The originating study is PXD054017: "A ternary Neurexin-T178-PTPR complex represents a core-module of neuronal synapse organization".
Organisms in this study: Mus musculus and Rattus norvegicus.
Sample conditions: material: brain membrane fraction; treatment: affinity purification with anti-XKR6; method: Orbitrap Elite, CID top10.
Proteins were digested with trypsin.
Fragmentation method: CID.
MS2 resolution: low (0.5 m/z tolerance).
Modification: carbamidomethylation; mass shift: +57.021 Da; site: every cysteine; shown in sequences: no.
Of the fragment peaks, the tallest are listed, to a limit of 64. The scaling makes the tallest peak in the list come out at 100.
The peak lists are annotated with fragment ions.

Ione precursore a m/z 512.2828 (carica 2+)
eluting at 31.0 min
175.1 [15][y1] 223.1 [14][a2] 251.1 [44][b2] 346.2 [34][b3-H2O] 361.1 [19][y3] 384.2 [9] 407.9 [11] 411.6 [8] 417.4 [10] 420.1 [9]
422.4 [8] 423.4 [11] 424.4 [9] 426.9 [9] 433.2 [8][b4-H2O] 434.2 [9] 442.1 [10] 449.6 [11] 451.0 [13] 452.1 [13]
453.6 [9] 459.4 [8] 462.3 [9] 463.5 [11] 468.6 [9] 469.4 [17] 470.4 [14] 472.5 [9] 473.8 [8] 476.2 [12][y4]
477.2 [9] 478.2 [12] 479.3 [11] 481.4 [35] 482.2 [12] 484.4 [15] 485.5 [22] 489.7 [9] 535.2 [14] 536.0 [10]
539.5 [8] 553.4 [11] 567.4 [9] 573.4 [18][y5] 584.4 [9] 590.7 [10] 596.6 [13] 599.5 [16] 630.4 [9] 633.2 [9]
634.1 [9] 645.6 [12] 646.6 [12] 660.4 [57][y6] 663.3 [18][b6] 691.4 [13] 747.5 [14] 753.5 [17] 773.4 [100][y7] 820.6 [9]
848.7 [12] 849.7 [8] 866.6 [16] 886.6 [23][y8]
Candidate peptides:
- HLLSPDVSR 0.99
Chemical formula: C44H74N14O14
Monoisotopic mass: 1022.5509 Da
Backbone bonds with an ion: 7 of 8
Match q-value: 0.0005
Precursor neutral mass: 1022.551 Da
Residues the ladder does not order: V7-S8